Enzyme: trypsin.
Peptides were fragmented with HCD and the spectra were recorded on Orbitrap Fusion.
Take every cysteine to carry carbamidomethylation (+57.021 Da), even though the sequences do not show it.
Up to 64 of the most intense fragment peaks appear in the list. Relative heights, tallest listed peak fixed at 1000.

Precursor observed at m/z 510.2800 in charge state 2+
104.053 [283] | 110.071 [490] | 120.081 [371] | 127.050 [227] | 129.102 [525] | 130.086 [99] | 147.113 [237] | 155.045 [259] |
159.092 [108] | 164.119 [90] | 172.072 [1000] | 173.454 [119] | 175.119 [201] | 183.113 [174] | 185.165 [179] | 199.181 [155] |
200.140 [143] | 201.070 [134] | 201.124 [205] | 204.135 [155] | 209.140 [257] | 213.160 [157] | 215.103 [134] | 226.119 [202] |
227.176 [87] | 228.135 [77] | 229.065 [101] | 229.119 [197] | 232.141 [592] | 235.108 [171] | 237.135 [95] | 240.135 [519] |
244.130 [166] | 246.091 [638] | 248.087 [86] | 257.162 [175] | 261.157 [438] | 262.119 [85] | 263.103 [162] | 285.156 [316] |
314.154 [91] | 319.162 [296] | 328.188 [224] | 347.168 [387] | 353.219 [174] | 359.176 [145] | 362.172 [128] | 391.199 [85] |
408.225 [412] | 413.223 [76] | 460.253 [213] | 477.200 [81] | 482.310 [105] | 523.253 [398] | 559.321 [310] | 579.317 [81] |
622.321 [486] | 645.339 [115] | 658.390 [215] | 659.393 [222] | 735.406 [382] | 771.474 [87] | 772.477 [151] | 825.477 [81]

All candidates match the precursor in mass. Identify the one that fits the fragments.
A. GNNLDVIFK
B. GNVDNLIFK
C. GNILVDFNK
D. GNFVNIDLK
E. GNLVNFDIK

Answer: C
How many b and y ions does each candidate match? 2 for A, 2 for B, 8 for C, 3 for D and 5 for E.

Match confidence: 0.99
Peaks accounted for:
  172.072 b2
  129.102 y1-H2O
  622.321 y5
  261.157 y2
  408.225 y3
  523.253 y4
  735.406 y6
  120.081 Imm-F
  285.156 b3
  155.045 b2-NH3
  147.113 y1
  328.188 LVD internal
  257.162 a3
  244.130 y2-NH3
  362.172 VDF internal
  130.086 y1-NH3
  391.199 y3-NH3